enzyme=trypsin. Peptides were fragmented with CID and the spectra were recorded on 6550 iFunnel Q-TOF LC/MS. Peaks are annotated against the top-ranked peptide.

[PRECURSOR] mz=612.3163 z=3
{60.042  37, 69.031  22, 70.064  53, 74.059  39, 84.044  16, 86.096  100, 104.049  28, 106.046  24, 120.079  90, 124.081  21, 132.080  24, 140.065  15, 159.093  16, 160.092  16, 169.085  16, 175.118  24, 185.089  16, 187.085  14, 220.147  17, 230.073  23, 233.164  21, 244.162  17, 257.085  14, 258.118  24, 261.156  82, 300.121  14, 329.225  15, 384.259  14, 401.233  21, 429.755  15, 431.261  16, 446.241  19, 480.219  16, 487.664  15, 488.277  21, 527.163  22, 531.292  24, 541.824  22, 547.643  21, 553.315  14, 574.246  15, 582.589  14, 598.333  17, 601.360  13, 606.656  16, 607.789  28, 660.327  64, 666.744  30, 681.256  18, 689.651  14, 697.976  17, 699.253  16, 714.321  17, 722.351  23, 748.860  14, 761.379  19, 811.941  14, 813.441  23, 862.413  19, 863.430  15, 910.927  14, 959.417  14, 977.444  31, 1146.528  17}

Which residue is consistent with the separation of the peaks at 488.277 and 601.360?
The peaks are 113.083 apart, matching leucine or isoleucine (L/I) with residue mass 113.084.

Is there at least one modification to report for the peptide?
Modifications to report: none.

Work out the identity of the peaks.
74.059: T immonium, 84.044: E-H2O immonium, 86.096: L/I immonium, 120.079: F immonium, 159.093: W immonium, 175.118: y1, 233.164: a2, 261.156: b2, 431.261: b4, 480.219: y8-H2O++, 488.277: b5, 531.292: y4, 601.360: b6, 660.327: y5, 722.351: y13-H2O++, 761.379: y6, 862.413: y7, 959.417: y8-H2O, 977.444: y8, 1146.528: y9-NH3

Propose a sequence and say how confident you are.
LFIGGIAWDTTEENLR 99%

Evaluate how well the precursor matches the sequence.
Against the calculated m/z of 612.3160, the error is +0.5 ppm.

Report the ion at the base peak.
m/z 86.096 is identified as L/I immonium, representing the immonium ion of leucine or isoleucine.

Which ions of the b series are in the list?
b2, b4, b5 and b6.